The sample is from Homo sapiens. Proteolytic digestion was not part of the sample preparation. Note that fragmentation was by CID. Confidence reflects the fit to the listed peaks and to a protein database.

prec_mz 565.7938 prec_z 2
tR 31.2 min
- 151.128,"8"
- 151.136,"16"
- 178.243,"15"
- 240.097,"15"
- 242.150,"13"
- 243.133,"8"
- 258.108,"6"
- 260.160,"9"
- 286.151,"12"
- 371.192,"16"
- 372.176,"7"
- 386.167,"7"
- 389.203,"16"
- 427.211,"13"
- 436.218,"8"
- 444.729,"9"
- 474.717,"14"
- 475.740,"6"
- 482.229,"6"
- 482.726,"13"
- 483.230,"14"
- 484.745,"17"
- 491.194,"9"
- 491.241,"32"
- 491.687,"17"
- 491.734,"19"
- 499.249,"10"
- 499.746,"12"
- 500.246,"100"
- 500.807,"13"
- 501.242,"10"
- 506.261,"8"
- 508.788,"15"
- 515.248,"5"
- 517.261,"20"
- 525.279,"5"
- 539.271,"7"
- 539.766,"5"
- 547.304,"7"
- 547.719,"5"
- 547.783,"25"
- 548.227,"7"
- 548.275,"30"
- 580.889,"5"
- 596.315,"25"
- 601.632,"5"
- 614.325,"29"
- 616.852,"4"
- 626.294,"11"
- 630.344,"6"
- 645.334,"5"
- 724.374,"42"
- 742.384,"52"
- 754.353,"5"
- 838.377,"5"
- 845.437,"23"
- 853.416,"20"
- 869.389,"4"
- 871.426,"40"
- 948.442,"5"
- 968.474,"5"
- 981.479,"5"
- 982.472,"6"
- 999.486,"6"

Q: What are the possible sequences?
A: ERSQLQEQL (near certain)

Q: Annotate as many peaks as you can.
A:
240.10 internal QE-H2O
242.15 y2-H2O
243.13 y2-NH3
258.11 internal QE
260.16 y2
286.15 b2
371.19 y3-H2O
372.18 y3-NH3
386.17 internal QEQ
389.20 y3
427.21 b7-H2O^2
436.22 b7^2
483.23 b4-H2O
491.24 b8-H2O^2
491.73 b8-NH3^2
499.25 y4-H2O
500.25 b8^2
501.24 b4
517.26 y4
596.32 b5-H2O
614.33 b5
630.34 y5
724.37 b6-H2O
742.38 b6
845.44 y7
853.42 b7-H2O
871.43 b7
981.48 b8-H2O
999.49 b8